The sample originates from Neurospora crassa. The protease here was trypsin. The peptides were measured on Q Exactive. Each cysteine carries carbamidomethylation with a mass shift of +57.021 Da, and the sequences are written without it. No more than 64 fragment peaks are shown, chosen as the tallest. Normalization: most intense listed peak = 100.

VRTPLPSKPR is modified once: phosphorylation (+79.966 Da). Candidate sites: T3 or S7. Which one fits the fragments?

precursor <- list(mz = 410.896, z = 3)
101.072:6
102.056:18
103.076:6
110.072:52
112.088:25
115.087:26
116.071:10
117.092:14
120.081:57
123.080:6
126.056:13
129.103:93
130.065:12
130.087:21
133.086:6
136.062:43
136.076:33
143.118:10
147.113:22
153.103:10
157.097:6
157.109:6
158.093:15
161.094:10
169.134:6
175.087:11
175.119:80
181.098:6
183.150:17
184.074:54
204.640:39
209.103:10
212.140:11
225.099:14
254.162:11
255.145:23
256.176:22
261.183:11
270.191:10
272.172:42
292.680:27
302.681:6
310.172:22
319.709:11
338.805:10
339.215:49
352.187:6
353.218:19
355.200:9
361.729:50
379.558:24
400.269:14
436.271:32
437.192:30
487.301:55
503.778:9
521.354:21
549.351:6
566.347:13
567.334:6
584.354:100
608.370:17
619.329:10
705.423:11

Answer: T3 (VRT(ph)PLPSKPR). b3 at 437.192, y4 at 487.301 and y5 at 584.354: consistent with T3, not with S7.

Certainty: 99%
What each peak is: {"112.088": "R-NH3 immonium", "120.081": "b2-NH3++", "157.109": "y1-H2O", "158.093": "y1-NH3", "175.119": "y1", "254.162": "y2-H2O", "255.145": "y2-NH3", "256.176": "b2", "272.172": "y2", "292.680": "y5++", "339.215": "b3-H3PO4", "400.269": "y3", "436.271": "b4-H3PO4", "437.192": "b3", "487.301": "y4", "549.351": "b5-H3PO4", "566.347": "y5-H2O", "567.334": "y5-NH3", "584.354": "y5"}